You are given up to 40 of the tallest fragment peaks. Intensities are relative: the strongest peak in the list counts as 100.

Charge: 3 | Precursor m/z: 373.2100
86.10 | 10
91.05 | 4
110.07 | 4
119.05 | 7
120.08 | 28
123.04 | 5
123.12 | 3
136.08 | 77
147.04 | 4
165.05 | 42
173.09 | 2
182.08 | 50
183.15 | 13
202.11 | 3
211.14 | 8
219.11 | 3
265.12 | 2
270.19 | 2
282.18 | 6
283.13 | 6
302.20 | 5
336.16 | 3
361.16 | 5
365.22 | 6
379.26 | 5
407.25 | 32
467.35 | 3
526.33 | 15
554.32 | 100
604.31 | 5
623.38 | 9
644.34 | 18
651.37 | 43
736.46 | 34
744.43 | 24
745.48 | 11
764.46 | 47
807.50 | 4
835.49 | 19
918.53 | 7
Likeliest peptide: RIHFPLATY
How sure: 99%
Calculated mass: 1116.6080 Da; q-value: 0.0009; Precursor neutral mass: 1116.608 Da; Stretches of unproven order: R1-I2
Fragment ions: L/I immonium at 86.10, H immonium at 110.07, F immonium at 120.08, Y immonium at 136.08, internal-AT at 173.09, y(1) at 182.08, internal-PL-CO at 183.15, internal-PL at 211.14, y(2)-H2O at 265.12, b(2) at 270.19, internal-PLA at 282.18, y(2) at 283.13, y(3)-H2O at 336.16, a(3) at 379.26, b(3) at 407.25, a(4) at 526.33, b(4) at 554.32, a(5) at 623.38, b(5) at 651.37, a(6) at 736.46, b(6) at 764.46, a(7) at 807.50, b(7) at 835.49, b(8)-H2O at 918.53

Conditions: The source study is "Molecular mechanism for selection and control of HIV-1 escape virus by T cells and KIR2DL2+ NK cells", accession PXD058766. Species in the dataset: Homo sapiens and Human immunodeficiency virus 1. Sample details: strain: CD4.221-C*12:02; material: B lymphoblastoid cells; treatment: HIV-1 NL4-3 PolV472A infection; genotype: virus Pol V472A mutant; time: 3 days post infection; extract: HLA class I peptides (W6/32 immunoprecipitation); fraction: even fraction pool. Digestion: none; peptides measured without protease treatment. The peptides were measured on Q Exactive HF.